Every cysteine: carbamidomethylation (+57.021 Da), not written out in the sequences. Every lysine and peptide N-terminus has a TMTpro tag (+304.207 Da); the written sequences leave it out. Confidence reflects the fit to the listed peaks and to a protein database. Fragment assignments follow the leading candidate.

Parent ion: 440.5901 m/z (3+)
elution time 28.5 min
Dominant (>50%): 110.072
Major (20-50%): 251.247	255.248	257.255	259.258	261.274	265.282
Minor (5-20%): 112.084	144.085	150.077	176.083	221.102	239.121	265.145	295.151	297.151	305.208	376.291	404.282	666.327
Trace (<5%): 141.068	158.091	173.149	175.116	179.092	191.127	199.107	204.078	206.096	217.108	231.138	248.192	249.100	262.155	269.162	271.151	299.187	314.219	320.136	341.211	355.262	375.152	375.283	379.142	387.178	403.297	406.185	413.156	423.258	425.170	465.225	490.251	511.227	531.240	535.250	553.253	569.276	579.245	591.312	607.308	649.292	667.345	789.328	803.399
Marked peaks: 175.12 = y1+, 569.28 = y4+, 666.33 = y5+, 803.40 = y6+, 404.28 = b1+, 158.09 = y1-NH3+, 295.15 = y2-NH3+, 649.29 = y5-NH3+, 376.29 = a1+, 110.07 = H immonium
Best match: VLHPEQHR
Estimated probability: 95%
Competing matches: none in contention
Modified residues: only the fixed ones
Molecular formula: C52[13C]7H95N17[15N]2O15
Precursor error: +4.1 ppm
Share of listed intensity explained: 32%
Bond coverage: 5 of 7
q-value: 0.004
Observed mass: 1318.748 Da
Stretches of unproven order: E5-H7

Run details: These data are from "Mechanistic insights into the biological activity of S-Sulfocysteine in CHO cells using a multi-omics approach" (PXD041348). Derived from Cricetulus griseus. Digestion: trypsin. The instrument was timsTOF Pro.